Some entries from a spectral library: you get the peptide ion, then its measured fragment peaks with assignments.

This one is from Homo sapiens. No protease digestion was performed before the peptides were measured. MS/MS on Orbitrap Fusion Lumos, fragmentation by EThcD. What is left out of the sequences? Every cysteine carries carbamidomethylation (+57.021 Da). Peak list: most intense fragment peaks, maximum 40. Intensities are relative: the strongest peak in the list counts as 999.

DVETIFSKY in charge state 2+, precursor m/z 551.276
1. 937.503,999 c8
2. 809.406,568 c7
3. 187.109,461 a2
4. 528.259,451 z4
5. 1041.548,422
6. 743.400,363 z6+H
7. 641.344,323 z5
8. 792.384,215 b7
9. 129.103,215
10. 558.283,208 b5
11. 705.348,185 b6
12. 758.411,173 y6
13. 741.389,171 y6-NH3
14. 544.278,151 y4
15. 812.419,142
16. 704.347,137
17. 970.502,135 z8
18. 178.267,129
19. 216.135,125 int(SK)
20. 533.286,123
21. 703.362,121
22. 178.287,99
23. 612.305,94
24. 540.270,93 b5-H2O
25. 887.458,93 y7
26. 310.177,93 y2
27. 766.382,85
28. 363.204,82 int(FSK)
29. 920.475,79 b8
30. 239.095,77
31. 215.103,76 b2
32. 774.370,74 b7-H2O
33. 813.433,74
34. 380.181,74 y3-NH3
35. 1026.525,70
36. 765.390,70
37. 148.192,68
38. 793.377,67
39. 911.500,67
40. 740.373,67
Confidence in the match: confident

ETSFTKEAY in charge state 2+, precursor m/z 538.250
1. 301.060,999
2. 299.062,785
3. 417.036,456
4. 149.045,431
5. 283.050,400
6. 911.450,312 c8
7. 281.052,311
8. 346.975,294
9. 840.411,272 c7
10. 596.293,217 z5+H
11. 167.056,170
12. 361.027,167
13. 711.368,153 c6
14. 344.977,141
15. 1000.466,136
16. 151.042,128
17. 742.352,104 z6
18. 223.062,96
19. 494.238,96 z4
20. 595.288,86 z5
21. 416.040,79
22. 795.402,76
23. 239.096,71
24. 150.046,71
25. 343.016,69
26. 221.085,69
27. 1001.482,67
28. 328.963,63
29. 415.040,61
30. 359.033,61
31. 148.201,57
32. 510.258,50 y4
33. 169.053,48
34. 225.063,47
35. 241.093,45
36. 360.029,43
37. 225.042,40
38. 968.449,38
39. 594.279,38 y5-NH3
40. 182.081,38 y1
Confidence in the match: confident

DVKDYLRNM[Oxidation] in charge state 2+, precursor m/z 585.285
1. 420.180,999 z3
2. 1021.547,792 c8
3. 907.498,615 c7
4. 178.279,553
5. 811.353,437 z6
6. 906.504,315
7. 827.372,304 y6
8. 129.102,265
9. 767.364,245
10. 1109.554,222
11. 490.210,194
12. 533.264,165 z4
13. 696.321,160 z5
14. 187.108,153 a2
15. 284.186,151
16. 148.192,129
17. 763.380,126
18. 385.270,120
19. 102.091,105
20. 1108.531,103
21. 488.702,101
22. 436.197,100 y3
23. 826.361,97
24. 1087.936,90
25. 567.252,84
26. 202.109,76
27. 353.457,70
28. 251.340,69
29. 123.117,63
30. 148.203,61
31. 113.512,46
Confidence in the match: confident

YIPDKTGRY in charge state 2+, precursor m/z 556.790
1. 948.527,999 c8
2. 481.242,418 z4+H
3. 609.335,378 z5+H
4. 322.164,281 z2
5. 904.456,275
6. 990.521,268
7. 608.327,227 z5
8. 624.348,214 y5
9. 178.277,179
10. 496.254,155 y4
11. 836.428,137 y7
12. 148.186,121
13. 739.372,119 y6
14. 249.160,118 a2
15. 1040.497,111
16. 724.366,107 z6+H
17. 136.076,105 imm Y
18. 380.193,100 z3+H
19. 1052.571,97
20. 479.228,88 y4-NH3
21. 1053.549,85
22. 148.199,80
23. 1005.526,78
24. 1007.538,71
25. 792.417,63 c7
26. 933.494,60 z8
27. 679.372,59
28. 148.213,56
29. 673.361,56
30. 158.963,49
31. 418.717,49 y7++
32. 395.206,44 y3
33. 351.332,39
34. 564.331,36
35. 303.507,35
36. 243.544,33
37. 128.458,30
38. 167.694,30
39. 124.531,26
40. 120.810,22
Confidence in the match: confident